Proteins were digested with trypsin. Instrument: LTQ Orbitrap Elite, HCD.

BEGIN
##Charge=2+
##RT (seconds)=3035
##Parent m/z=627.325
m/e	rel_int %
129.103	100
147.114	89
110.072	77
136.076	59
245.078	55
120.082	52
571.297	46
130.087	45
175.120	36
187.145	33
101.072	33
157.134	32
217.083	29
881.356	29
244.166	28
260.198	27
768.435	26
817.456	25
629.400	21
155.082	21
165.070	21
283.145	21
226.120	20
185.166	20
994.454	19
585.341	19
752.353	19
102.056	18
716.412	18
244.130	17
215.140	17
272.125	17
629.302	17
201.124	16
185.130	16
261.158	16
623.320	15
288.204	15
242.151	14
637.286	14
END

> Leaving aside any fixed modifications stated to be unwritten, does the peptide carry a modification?
Negative.

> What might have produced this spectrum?
DELQHEEILK (prob. 99%)

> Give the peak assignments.
147.114 = y1, 260.198 = y2, 768.435 = y6, 245.078 = b2, 994.454 = b8, 129.103 = y1-H2O, 130.087 = y1-NH3, 217.083 = a2, 101.072 = imm(Q), 102.056 = imm(E), 110.072 = imm(H)